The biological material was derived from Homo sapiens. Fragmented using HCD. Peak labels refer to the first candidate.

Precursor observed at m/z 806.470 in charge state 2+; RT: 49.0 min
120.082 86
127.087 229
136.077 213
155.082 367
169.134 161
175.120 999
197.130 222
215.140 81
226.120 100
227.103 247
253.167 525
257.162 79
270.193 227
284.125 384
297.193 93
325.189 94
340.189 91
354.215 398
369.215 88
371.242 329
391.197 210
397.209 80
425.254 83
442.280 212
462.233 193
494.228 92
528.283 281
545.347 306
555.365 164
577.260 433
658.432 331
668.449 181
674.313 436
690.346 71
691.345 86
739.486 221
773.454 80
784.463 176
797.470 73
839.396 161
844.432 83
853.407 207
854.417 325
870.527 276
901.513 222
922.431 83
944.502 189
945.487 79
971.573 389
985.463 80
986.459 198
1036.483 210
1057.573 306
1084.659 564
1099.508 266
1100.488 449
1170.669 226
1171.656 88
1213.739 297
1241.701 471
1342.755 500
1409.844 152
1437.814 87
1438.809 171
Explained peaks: 175.120: y1; 371.242: y3; 442.280: y4; 555.365: y5; 668.449: y6; 739.486: y7; 870.527: y8; 971.573: y9; 1084.659: y10; 1342.755: y12; 270.193: b2; 528.283: b4; 944.502: b8; 1057.573: b9; 1170.669: b10; 1241.701: b11; 1437.814: b13; 257.162: y2-17; 354.215: y3-17; 425.254: y4-17; 253.167: b2-17; 797.470: precursor-18(2+); 169.134: int(PV-28); 197.130: int(PV); 215.140: int(LT)
Best hit: IREELTMAILAPVR
Confidence: 0.99
Mods: none
Molecular formula: C71H126N20O20S
Calculated monoisotopic mass: 1610.9178 Da
Species: Homo sapiens
Precursor neutral mass: 1610.925 Da
Order taken from the database: I1-R2, P12-V13